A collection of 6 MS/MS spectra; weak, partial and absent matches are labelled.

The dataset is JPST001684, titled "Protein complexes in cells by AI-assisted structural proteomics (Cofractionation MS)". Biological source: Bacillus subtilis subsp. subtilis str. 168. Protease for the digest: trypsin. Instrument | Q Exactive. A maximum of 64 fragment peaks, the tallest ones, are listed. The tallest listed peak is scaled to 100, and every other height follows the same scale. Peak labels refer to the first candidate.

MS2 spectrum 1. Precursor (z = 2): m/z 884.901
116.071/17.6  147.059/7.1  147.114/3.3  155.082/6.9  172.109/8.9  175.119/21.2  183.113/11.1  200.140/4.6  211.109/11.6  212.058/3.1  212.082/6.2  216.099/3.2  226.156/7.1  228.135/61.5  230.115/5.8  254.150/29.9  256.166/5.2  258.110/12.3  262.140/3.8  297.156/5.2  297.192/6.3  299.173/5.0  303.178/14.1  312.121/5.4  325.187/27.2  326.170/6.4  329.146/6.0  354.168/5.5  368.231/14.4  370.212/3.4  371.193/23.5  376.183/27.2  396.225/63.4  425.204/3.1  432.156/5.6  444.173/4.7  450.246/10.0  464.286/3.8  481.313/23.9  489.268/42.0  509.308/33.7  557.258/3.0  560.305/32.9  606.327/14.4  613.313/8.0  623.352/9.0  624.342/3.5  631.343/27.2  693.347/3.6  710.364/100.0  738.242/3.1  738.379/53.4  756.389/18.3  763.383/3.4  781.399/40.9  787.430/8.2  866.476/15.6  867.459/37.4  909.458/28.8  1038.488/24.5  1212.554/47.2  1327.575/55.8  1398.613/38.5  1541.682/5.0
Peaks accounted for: 710.364 y5+, 228.135 b2+, 1327.575 y10+, 1212.554 y9+, 781.399 y6+, 1398.613 y11+, 909.458 y7+, 371.193 b3+, 175.119 y1+, 303.178 y2+, 258.110 int NE[+14.0157], 211.109 b2-NH3+, 450.246 y3+, 613.313 y4+, 329.146 int NE[+14.0157]A, 230.115 int NE[+14.0157]-CO, 432.156 int C[+71.0371]EQ, 354.168 b3-NH3+, 297.156 int QAP, 1541.682 y12+, 444.173 int NE[+14.0157]AD, 200.140 a2+, 425.204 b4-NH3+, 557.258 b5+
Best candidate: LNE[+14.0157]ADC[+71.0371]EQAPYFQR
Probability correct: 40%
Also possible: none of these - 60%

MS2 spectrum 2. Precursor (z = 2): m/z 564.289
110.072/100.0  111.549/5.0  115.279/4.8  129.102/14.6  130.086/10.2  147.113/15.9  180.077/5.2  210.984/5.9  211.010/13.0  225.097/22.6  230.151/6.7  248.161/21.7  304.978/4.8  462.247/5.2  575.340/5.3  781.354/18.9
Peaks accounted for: 110.072 immonium H, 225.097 b2+, 248.161 y2+, 781.354 b7+, 147.113 y1+, 129.102 y1-H2O+, 130.086 y1-NH3+, 230.151 y2-H2O+, 575.340 y5+, 462.247 y4+
Best candidate: HSVNDLDVTK
Probability correct: 99%

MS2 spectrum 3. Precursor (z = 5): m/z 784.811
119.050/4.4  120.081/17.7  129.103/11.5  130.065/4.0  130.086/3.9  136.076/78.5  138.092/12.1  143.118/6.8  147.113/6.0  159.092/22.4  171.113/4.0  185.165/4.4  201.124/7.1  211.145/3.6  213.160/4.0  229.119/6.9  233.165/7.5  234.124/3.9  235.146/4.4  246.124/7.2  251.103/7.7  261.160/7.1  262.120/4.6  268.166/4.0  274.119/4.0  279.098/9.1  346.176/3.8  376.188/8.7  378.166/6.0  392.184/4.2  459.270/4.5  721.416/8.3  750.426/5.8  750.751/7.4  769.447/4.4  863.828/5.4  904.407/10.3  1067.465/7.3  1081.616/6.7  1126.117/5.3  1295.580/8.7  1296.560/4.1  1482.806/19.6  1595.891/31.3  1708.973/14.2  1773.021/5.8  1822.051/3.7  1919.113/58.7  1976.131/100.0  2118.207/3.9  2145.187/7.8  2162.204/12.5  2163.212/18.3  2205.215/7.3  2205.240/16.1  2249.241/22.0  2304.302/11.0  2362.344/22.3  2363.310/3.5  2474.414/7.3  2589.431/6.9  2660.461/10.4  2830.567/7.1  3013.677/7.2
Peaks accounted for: 1976.131 y18+, 136.076 immonium Y, 1919.113 y17+, 1595.891 y14+, 159.092 immonium W, 2362.344 y21+, 2249.241 y20+, 1482.806 y13+, 2163.212 y19+ M+1, 120.081 immonium F, 1708.973 y15+, 2162.204 y19+, 129.103 y1-H2O+, 904.407 b8+, 279.098 int DY, 1295.580 b11+, 376.188 b3+, 721.416 y19+++, 2145.187 y19-NH3+, 251.103 int DY-CO, 233.165 a2+, 1067.465 b9+, 246.124 int SW-CO, 201.124 int LS, 261.160 b2+, 229.119 int DI, 143.118 int LG-CO, 1081.616 y19++, 147.113 y1+, 378.166 int DYV, 750.426 y20+++, 185.165 int VL-CO, 392.184 int YID, 171.113 int LG, 213.160 int VL, 268.166 int GPL, 274.119 int SW, 130.086 y1-NH3+, 1822.051 y16+, 211.145 int PL
Best candidate: IFDIDGNEYIDYVLSWGPLILGHTNDRVVESLKK via the M+1 peak
Probability correct: 90%

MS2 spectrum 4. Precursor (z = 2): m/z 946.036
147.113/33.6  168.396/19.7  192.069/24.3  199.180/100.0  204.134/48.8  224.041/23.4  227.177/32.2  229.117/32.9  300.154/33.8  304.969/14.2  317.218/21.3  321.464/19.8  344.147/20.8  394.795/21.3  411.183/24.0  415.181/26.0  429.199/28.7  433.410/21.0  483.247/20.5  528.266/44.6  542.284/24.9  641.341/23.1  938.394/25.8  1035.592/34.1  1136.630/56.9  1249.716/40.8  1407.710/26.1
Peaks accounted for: 199.180 int LL-CO, 1136.630 y11+, 204.134 y2+, 528.266 b5+, 1249.716 y12+, 1035.592 y10+, 300.154 int DAL, 147.113 y1+, 229.117 b2+, 227.177 int LL, 429.199 int EDAL, 415.181 b4+, 641.341 b6+, 317.218 y3+, 344.147 b3+
Best candidate: VEDALLITGAVSQLYIGK via the M+1 peak
Probability correct: 99%

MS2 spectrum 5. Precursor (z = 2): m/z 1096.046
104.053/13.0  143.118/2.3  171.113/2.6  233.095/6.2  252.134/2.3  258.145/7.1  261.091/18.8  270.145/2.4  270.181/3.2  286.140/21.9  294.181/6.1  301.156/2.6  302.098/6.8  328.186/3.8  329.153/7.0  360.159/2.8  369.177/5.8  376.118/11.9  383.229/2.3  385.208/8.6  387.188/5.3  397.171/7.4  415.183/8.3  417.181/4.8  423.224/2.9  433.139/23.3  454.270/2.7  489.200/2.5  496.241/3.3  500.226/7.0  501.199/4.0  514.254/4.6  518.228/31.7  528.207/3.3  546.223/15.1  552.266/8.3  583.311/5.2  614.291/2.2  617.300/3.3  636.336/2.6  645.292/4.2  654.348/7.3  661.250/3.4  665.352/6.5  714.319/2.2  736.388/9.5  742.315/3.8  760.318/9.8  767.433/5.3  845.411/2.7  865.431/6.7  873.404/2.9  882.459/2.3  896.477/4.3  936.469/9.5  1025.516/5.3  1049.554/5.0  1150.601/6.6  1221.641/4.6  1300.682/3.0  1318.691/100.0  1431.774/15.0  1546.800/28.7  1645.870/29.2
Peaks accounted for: 1318.691 y12+, 518.228 a5+, 1645.870 y15+, 1546.800 y14+, 433.139 b4+, 286.140 int N[Deamidated]GI, 261.091 b2+, 546.223 b5+, 1431.774 y13+, 104.053 immonium M, 376.118 b3+, 760.318 b7+, 736.388 y6+, 936.469 y8+, 385.208 int N[Deamidated]GIV, 415.183 int EN[Deamidated]GI, 552.266 y4+, 302.098 int EN[Deamidated]G, 865.431 y7+, 1150.601 y10+, 665.352 y5+, 233.095 a2+, 294.181 y2+, 583.311 int PATLAE, 1049.554 y9+, 1221.641 y11+, 645.292 b6+, 742.315 b7-H2O+, 328.186 int IVD, 617.300 a6+, 270.181 int GIV, 1300.682 y12-H2O+, 423.224 y3+, 873.404 b8+, 845.411 a8+, 454.270 int PATLA, 171.113 int GI, 270.145 int PAT, 143.118 int GI-CO, 383.229 int LPAT, 252.134 int PAT-H2O
Best candidate: MEN[Deamidated]GIVDLPATLAEALEEFK
Probability correct: 99%

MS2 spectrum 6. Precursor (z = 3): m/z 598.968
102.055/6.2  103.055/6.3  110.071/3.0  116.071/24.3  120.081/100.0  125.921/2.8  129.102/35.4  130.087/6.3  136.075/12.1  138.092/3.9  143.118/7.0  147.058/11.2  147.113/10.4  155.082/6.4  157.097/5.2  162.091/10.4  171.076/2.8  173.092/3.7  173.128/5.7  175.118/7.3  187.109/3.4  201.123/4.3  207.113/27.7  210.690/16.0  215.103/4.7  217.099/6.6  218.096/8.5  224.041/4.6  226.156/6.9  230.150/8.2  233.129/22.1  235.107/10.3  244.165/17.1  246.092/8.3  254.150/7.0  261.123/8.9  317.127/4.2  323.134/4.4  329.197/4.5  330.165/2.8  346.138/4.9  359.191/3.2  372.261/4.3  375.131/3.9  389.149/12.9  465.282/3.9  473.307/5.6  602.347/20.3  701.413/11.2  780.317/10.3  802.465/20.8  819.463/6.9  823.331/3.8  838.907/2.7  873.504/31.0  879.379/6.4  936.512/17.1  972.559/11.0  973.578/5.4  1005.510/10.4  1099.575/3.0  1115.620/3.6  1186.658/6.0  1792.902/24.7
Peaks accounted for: 120.081 immonium F, 129.102 y1-H2O+, 873.504 y8+, 207.113 a2+, 802.465 y7+, 602.347 y5+, 244.165 y2+, 389.149 int C[+71.0371]AE[+14.0157], 701.413 y6+, 972.559 y9+, 147.113 y1+, 235.107 b2+, 218.096 int AC[+71.0371]-CO, 246.092 int AC[+71.0371], 230.150 int TK, 226.156 y2-H2O+, 217.099 b2-H2O+, 155.082 int AT-H2O, 130.087 y1-NH3+, 102.055 immonium E, 1186.658 y11+, 173.128 int TV-CO, 473.307 y4+, 346.138 b3-H2O+, 215.103 int AE[+14.0157], 201.123 int TV, 372.261 y3+, 317.127 int AC[+71.0371]A, 375.131 int EAC[+71.0371], 823.331 b7+, 173.092 int AT, 1115.620 y10+, 187.109 int AE[+14.0157]-CO, 359.191 int ETK, 330.165 int TVE
Best candidate: FSEAC[+71.0371]AE[+14.0157]VATVETKPK
Probability correct: 40%
Also possible: none of these - 60%